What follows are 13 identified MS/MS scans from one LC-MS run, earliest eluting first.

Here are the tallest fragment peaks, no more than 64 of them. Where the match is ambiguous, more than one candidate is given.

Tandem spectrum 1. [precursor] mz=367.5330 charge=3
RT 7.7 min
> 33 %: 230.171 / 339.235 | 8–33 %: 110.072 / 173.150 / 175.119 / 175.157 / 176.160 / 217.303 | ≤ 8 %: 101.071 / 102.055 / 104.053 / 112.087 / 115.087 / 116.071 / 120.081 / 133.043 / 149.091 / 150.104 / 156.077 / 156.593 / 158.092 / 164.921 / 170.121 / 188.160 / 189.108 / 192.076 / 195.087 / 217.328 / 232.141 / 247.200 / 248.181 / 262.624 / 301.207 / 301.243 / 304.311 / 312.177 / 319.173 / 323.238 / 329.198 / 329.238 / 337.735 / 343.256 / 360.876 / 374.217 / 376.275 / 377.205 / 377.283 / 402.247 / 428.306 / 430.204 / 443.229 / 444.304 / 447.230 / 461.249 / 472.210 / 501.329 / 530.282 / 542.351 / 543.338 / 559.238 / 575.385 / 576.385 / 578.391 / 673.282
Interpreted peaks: 175.119 [y1 +R], 312.177 [y2 +H], 156.593 [y2++], 472.210 [y3 +C(+57.02)], 559.238 [y4 +S], 673.282 [y5 +N], 329.238 [b1 +(+229.16)-V], 428.306 [b2 +V], 542.351 [b3 +N], 158.092 [y1-NH3], 301.243 [a1], 110.072 [immonium H], 112.087 [immonium R-NH3], 133.043 [immonium C(cam)], 230.171 [intact tag]
Sequences that fit:
- (+229.16)-VVNSC(+57.02)HR, 99%

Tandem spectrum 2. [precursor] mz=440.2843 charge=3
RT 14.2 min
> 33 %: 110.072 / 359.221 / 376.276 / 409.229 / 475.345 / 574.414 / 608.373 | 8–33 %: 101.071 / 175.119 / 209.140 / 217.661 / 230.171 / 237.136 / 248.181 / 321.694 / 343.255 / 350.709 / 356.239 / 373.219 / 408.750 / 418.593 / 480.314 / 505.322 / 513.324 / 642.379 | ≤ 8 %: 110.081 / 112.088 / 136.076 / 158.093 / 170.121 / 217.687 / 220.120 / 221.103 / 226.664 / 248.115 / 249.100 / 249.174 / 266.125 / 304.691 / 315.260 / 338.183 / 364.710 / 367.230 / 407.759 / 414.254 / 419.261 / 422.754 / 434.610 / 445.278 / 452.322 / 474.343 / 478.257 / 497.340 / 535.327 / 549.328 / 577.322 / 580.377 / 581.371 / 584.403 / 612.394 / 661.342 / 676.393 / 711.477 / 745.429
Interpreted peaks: 376.276 [y1 +K(+229.16)], 475.345 [y2 +V], 574.414 [y3 +V], 711.477 [y4 +H], 356.239 [y4++], 343.255 [b1 +(+229.16)-L], 480.314 [b2 +H], 608.373 [b3 +Q], 304.691 [b3++], 745.429 [b4 +H], 373.219 [b4++], 422.754 [b5++ +V], 364.710 [b4-NH3++], 315.260 [a1], 452.322 [a2], 580.377 [a3], 434.610 [prec-NH3+++], 209.140 [HV-CO internal], 237.136 [HV internal], 266.125 [HQ internal], 101.071 [immonium Q], 110.072 [immonium H], 230.171 [intact tag]
Sequences that fit:
- (+229.16)-LHQHVVK(+229.16), 99%

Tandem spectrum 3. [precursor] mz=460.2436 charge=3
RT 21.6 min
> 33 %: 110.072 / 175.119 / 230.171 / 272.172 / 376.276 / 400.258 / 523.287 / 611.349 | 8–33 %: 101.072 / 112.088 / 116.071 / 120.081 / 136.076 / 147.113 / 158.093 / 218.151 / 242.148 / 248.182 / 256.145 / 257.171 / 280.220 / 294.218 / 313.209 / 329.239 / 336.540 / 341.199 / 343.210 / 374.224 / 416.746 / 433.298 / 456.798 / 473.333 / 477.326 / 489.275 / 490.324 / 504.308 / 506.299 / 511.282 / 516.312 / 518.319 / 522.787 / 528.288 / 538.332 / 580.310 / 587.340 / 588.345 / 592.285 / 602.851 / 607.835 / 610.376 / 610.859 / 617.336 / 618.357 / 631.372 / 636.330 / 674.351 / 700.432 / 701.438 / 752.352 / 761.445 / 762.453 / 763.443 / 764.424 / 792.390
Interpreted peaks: 175.119 [y1 +R], 592.285 [y5], 329.239 [b1 +(+229.16)-V], 489.275 [b2 +C(+57.02)], 617.336 [b3 +Q], 674.351 [b4 +G], 158.093 [y1-NH3], 528.288 [y5-CH4SO], 101.072 [immonium Q], 112.088 [immonium R-NH3], 230.171 [intact tag]
Sequences that fit:
- (+229.16)-VC(+57.02)QGIGM(+15.99)VNR, 90%

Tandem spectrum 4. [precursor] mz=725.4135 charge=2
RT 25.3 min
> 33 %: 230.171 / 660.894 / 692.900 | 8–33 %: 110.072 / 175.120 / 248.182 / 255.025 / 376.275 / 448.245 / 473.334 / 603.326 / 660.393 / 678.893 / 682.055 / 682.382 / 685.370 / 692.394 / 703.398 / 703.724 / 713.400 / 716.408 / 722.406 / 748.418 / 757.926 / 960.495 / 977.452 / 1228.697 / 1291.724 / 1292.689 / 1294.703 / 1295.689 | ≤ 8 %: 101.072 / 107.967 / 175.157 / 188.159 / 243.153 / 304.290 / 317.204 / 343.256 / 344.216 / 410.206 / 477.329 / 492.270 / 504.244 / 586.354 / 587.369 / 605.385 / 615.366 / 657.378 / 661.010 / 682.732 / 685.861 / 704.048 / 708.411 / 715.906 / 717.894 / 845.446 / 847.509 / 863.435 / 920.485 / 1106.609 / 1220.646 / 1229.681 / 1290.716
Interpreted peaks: 376.275 [y1 +K(+229.16)], 477.329 [y2 +T], 605.385 [y3 +Q], 847.509 [y5 +LE], 1106.609 [y7 +C(+57.02)V], 344.216 [b1 +(+229.16)-N], 504.244 [b2 +C(+57.02)], 716.408 [b4 +VL], 845.446 [b5 +E], 587.369 [y3-H2O], 101.072 [immonium Q], 230.171 [intact tag]
Sequences that fit:
- (+229.16)-NC(+57.02)VLEQTK(+229.16), 90%

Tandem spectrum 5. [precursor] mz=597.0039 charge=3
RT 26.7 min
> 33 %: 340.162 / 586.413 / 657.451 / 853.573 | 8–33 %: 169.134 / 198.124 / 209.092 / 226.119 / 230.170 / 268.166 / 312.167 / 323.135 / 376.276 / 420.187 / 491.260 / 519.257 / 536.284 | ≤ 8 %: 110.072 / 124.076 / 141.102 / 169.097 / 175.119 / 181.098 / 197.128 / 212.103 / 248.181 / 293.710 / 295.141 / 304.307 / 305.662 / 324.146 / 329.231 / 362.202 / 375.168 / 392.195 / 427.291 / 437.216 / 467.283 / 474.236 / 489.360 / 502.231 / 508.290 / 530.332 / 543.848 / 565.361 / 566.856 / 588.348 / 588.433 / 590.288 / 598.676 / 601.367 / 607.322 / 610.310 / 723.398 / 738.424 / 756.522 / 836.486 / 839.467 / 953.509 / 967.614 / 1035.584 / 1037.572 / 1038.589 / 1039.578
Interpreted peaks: 175.119 [y1 +R], 530.332 [y4 +ELL], 601.367 [y5 +A], 738.424 [y6 +H], 839.467 [y7 +T], 953.509 [y8 +N], 610.310 [b3 +(+229.16)-HNE], 305.662 [b3++], 723.398 [b4 +L], 362.202 [b4++], 836.486 [b5 +I], 110.072 [immonium H], 230.170 [intact tag]
Sequences that fit:
- (+229.16)-HNELINTHAELLR, 90%

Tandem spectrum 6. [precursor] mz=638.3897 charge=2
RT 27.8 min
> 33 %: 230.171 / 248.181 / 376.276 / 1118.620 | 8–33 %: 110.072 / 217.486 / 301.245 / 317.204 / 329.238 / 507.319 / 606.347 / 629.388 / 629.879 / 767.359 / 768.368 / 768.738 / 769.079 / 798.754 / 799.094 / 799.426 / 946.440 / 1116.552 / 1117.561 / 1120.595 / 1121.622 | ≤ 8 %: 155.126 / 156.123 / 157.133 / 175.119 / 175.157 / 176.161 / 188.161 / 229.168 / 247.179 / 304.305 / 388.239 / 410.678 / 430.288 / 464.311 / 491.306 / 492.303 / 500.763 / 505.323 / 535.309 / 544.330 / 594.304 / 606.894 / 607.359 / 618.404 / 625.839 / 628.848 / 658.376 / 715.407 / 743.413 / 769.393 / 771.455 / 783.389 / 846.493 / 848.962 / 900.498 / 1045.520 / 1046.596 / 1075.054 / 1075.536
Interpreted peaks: 376.276 [y1 +K(+229.16)], 505.323 [y2 +E], 618.404 [y3 +L], 846.493 [y5 +NN], 317.204 [b1 +(+229.16)-S], 430.288 [b2 +I], 544.330 [b3 +N], 658.376 [b4 +N], 771.455 [b5 +L], 900.498 [b6 +E], 629.388 [prec-H2O++], 629.879 [prec-NH3++], 230.171 [intact tag]
Sequences that fit:
- (+229.16)-SINNLEK(+229.16), 99%

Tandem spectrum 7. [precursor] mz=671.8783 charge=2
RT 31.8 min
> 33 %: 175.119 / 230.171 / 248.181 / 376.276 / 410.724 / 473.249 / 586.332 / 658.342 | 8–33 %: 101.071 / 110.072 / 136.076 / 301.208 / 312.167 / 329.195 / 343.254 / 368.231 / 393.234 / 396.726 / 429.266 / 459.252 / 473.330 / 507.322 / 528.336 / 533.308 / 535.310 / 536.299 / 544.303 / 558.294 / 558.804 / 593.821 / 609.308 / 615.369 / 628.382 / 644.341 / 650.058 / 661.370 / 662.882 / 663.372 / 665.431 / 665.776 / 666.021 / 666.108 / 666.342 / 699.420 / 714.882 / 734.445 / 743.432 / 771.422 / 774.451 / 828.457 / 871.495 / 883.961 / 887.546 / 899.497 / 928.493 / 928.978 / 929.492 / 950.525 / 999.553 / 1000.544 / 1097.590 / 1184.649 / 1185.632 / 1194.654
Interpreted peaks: 376.276 [y1 +K(+229.16)], 507.322 [y2 +M], 734.445 [y4 +NI], 950.525 [y6 +TD], 393.234 [b1 +(+229.16)-Y], 609.308 [b3 +TD], 663.372 [prec-NH3++], 136.076 [immonium Y], 230.171 [intact tag]
Sequences that fit:
- (+229.16)-YTDNIMK(+229.16), 90%

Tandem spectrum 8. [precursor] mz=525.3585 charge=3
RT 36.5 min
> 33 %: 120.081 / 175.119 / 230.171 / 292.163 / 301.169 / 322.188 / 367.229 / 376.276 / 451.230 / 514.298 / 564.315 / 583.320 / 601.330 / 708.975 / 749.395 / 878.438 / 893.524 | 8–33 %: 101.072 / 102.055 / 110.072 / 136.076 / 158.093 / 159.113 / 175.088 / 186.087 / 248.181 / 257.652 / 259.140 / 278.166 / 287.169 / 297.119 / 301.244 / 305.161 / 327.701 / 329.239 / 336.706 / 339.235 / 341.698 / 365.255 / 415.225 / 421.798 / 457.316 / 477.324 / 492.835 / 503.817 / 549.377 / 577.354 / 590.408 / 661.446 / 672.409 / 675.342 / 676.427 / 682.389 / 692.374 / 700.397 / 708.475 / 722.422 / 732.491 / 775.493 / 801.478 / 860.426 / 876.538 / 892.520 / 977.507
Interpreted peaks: 376.276 [y1 +K(+229.16)], 477.324 [y2 +T], 590.408 [y3 +L], 661.446 [y4 +A], 365.255 [b3++ +(+229.16)-K(+229.16)AA], 421.798 [b4++ +L], 457.316 [b5++ +A], 492.835 [b6++ +A], 549.377 [b7++ +L], 230.171 [intact tag]
Sequences that fit:
- (+229.16)-K(+229.16)AALAALTK(+229.16), 90%

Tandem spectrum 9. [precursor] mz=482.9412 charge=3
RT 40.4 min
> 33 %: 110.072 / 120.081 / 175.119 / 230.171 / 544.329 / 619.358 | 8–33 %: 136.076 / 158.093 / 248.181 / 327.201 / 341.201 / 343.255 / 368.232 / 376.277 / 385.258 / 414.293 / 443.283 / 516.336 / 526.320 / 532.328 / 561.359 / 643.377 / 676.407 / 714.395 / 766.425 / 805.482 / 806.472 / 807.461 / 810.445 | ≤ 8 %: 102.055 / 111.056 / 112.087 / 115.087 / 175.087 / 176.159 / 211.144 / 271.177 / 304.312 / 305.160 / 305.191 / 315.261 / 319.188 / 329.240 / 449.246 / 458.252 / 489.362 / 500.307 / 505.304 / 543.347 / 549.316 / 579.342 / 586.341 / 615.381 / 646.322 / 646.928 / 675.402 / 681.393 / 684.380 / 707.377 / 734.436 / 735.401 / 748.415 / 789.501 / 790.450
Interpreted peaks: 175.119 [y1 +R], 385.258 [y3 +PL], 532.328 [y4 +F], 619.358 [y5 +S], 766.425 [y6 +F], 329.240 [b1 +(+229.16)-V], 443.283 [b2 +N], 544.329 [b3 +T], 681.393 [b4 +H], 341.201 [b4++], 458.252 [b6++ +FS], 158.093 [y1-NH3], 271.177 [y2-NH3], 368.232 [y3-NH3], 748.415 [y6-H2O], 526.320 [b3-H2O], 810.445 [b5-H2O], 449.246 [b6-H2O++], 516.336 [a3], 211.144 [PL internal], 110.072 [immonium H], 112.087 [immonium R-NH3], 120.081 [immonium F], 230.171 [intact tag]
Sequences that fit:
- (+229.16)-VNTHFSFPLR, 99%

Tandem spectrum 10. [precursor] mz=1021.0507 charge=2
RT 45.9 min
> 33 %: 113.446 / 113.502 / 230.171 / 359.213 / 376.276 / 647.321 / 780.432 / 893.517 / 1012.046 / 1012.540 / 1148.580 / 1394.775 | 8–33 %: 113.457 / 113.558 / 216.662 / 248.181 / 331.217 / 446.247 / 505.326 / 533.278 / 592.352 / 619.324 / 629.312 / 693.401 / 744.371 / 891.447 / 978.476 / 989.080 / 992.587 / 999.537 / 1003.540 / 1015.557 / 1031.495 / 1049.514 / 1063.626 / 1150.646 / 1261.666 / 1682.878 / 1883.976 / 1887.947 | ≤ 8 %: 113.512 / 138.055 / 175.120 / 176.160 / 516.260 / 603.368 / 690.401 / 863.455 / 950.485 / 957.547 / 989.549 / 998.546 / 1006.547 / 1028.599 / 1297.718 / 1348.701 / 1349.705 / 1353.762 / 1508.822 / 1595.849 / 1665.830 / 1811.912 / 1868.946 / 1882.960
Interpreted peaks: 376.276 [y1 +K(+229.16)], 505.326 [y2 +E], 592.352 [y3 +S], 693.401 [y4 +T], 780.432 [y5 +S], 893.517 [y6 +I], 992.587 [y7 +V], 1063.626 [y8 +A], 1150.646 [y9 +S], 1297.718 [y10 +F], 1394.775 [y11 +P], 1508.822 [y12 +N], 1595.849 [y13 +S], 1682.878 [y14 +S], 359.213 [b1 +(+229.16)-E], 446.247 [b2 +S], 533.278 [b3 +S], 647.321 [b4 +N], 744.371 [b5 +P], 891.447 [b6 +F], 978.476 [b7 +S], 1049.514 [b8 +A], 1148.580 [b9 +V], 1261.666 [b10 +I], 1348.701 [b11 +S], 1665.830 [b14 +TSE], 629.312 [b4-H2O], 1031.495 [b8-H2O], 331.217 [a1], 619.324 [a4], 950.485 [a7], 1012.046 [prec-H2O++], 1012.540 [prec-NH3++], 230.171 [intact tag], 1349.705 [b11 M+1]
Sequences that fit:
- (+229.16)-ESSNPFSAVISTSEK(+229.16), 99%

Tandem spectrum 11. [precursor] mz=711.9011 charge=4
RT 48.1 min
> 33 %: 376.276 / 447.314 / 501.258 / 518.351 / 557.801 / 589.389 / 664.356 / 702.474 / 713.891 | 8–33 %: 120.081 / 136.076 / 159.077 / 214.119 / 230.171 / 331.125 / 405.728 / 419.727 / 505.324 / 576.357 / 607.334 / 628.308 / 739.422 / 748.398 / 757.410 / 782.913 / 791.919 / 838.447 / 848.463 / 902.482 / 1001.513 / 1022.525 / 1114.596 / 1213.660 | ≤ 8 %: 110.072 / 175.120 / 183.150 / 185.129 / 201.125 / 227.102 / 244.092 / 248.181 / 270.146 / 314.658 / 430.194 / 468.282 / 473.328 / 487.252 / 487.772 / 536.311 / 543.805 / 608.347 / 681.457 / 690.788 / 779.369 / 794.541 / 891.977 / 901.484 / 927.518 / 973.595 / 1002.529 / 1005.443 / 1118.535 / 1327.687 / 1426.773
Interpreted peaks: 376.276 [y1 +K(+229.16)], 447.314 [y2 +A], 518.351 [y3 +A], 589.389 [y4 +A], 702.474 [y5 +I], 973.595 [y8 +GDV], 468.282 [b2 +(+229.16)-TH], 628.308 [b3 +C(+57.02)], 314.658 [b3++], 838.447 [b5 +PI], 419.727 [b5++], 1001.513 [b6 +Y], 501.258 [b6++], 1114.596 [b7 +L], 557.801 [b7++], 1213.660 [b8 +V], 607.334 [b8++], 664.356 [b9++ +N], 1426.773 [b10 +V], 713.891 [b10++], 757.410 [b11++ +S], 1022.525 [b17++], 748.398 [b11-H2O++], 791.919 [b12-H2O++], 848.463 [b13-H2O++], 891.977 [b14-H2O++], 159.077 [SA internal], 185.129 [IA internal], 201.125 [SI internal], 214.119 [VN internal], 244.092 [AGD internal], 331.125 [SAGD internal], 110.072 [immonium H], 136.076 [immonium Y], 230.171 [intact tag]
Sequences that fit:
- (+229.16)-THC(+57.02)PIYLVNVSSISAGDVIAAAK(+229.16), 99%

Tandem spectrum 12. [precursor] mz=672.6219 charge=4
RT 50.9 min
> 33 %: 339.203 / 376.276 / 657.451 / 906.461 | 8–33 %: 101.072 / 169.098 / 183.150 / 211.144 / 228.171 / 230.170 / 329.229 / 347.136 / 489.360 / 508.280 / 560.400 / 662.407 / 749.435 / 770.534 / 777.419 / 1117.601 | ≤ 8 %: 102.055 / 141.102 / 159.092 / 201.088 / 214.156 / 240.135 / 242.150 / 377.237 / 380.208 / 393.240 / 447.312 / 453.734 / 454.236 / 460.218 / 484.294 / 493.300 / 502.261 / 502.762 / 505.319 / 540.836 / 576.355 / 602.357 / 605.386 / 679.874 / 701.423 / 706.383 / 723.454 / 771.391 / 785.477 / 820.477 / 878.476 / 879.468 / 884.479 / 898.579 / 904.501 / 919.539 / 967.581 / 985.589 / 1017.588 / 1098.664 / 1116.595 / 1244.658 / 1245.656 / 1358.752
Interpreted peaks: 376.276 [y1 +K(+229.16)], 505.319 [y2 +E], 576.355 [y3 +A], 602.357 [b3 +(+229.16)-VC(+57.02)L], 701.423 [b4 +V], 101.072 [immonium Q], 102.055 [immonium E], 230.170 [intact tag]
Sequences that fit:
- (+229.16)-VC(+57.02)LVQGTAEALNAAHSFIAEK(+229.16), 90%
Probable co-eluting peptide: (+229.16)-NLASLGLSLVASGGTAK(+229.16), 3+, precursor 673.08. Ions: 447.312 [y2], 605.386 [y4], 662.407 [y5], 749.435 [y6], 785.477 [b6], 820.477 [y7], 919.539 [y8], 985.589 [b8]

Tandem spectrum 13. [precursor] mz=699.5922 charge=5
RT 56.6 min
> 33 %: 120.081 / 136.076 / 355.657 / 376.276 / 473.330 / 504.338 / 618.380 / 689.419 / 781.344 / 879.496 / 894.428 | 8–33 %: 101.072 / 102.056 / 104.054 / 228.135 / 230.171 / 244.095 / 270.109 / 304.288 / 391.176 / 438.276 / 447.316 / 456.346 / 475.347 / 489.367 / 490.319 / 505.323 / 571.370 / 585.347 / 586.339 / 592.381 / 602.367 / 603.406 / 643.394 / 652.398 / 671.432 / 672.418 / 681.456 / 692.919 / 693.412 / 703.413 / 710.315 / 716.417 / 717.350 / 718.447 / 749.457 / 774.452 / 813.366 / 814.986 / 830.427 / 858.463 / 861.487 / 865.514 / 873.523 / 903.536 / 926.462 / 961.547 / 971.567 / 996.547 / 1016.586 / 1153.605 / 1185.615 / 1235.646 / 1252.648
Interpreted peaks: 376.276 [y1 +K(+229.16)], 473.330 [y2 +P], 602.367 [y3 +E], 716.417 [y4 +N], 592.381 [b7++], 692.919 [b10++ +GGS], 749.457 [b11++ +L], 814.986 [b12++ +M], 879.496 [b13++ +E], 996.547 [b15++ +YA], 585.347 [y3-NH3], 228.135 [LGG internal], 102.056 [immonium E], 104.054 [immonium M], 136.076 [immonium Y], 230.171 [intact tag]
Sequences that fit:
- (+229.16)-SGEK(+229.16)PLLGGSLMEYAILSAIAAM(+15.99)NEPK(+229.16), 90%

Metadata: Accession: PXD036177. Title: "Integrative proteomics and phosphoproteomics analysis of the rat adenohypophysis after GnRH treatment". The analysed material came from Rattus norvegicus. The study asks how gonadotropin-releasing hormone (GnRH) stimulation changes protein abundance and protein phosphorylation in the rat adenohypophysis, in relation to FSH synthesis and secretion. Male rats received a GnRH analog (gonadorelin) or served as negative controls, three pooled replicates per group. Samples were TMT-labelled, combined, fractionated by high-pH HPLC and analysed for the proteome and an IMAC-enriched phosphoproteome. Experimental condition: material: adenohypophysis; multiplexed conditions: negative control and GnRH (gonadorelin) treated. Enzymatic digestion was performed using trypsin. Fragmentation by HCD; spectra measured on Q Exactive HF.